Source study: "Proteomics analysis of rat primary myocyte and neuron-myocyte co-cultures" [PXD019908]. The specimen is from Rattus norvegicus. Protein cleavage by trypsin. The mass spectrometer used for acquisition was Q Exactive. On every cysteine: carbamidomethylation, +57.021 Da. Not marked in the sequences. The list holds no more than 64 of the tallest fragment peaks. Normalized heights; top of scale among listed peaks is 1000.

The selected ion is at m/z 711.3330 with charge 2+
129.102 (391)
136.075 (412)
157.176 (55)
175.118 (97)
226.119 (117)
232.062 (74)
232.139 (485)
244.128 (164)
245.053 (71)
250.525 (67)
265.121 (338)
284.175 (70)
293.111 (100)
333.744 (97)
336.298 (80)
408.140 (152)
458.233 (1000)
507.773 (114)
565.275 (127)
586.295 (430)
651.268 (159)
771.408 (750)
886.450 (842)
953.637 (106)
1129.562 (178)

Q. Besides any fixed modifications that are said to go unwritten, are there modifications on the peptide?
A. Nope.

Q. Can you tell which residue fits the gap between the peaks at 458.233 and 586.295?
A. For a gap of 128.062, the match is glutamine (Q), with residue mass 128.059.

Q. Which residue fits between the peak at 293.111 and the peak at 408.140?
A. Taking the difference yields 115.029, in agreement with aspartate (D), residue mass 115.027.

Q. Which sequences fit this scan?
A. YEDKDGKQPEGR [99%]

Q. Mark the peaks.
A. 136.075 -> Y immonium, 175.118 -> y1, 226.119 -> internal QP, 232.139 -> y2, 244.128 -> internal DK, 265.121 -> a2, 293.111 -> b2, 408.140 -> b3, 458.233 -> y4, 507.773 -> y9²⁺, 565.275 -> y10²⁺, 586.295 -> y5, 651.268 -> b5, 771.408 -> y7, 886.450 -> y8, 1129.562 -> y10

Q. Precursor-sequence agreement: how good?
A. m/z calculated: 711.3364. Resulting error: -4.8 ppm.

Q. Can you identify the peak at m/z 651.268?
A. At m/z 651.268 the ion is b5, which denotes the first 5 residues (YEDKD), charge 1+.

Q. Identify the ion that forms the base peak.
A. Peak m/z 458.233 -> y4: the last 4 residues (PEGR), charge 1+.

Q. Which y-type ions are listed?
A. y1, y2, y4, y5, y7, y8, y9 and y10.